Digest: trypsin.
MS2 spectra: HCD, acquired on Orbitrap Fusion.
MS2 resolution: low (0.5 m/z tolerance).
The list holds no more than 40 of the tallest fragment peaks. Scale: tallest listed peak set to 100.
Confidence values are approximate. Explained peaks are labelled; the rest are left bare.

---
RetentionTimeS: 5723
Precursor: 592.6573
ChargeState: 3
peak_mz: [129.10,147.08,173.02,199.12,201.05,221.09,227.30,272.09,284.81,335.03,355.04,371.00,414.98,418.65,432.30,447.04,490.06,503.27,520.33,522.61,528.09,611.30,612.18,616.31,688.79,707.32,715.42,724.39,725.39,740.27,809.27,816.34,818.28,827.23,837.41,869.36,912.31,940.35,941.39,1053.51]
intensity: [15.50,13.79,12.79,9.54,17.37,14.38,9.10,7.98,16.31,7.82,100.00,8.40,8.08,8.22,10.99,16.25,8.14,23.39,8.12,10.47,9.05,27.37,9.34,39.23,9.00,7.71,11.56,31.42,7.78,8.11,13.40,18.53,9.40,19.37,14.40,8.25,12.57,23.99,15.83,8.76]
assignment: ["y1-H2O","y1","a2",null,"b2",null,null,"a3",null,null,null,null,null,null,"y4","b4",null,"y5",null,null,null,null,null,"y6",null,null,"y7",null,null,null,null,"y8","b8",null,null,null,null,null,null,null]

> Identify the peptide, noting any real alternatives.
ISVM[Oxidation]GGEQAATVLATIAK
Estimated probability: 99%

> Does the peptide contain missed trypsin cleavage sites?
Zero.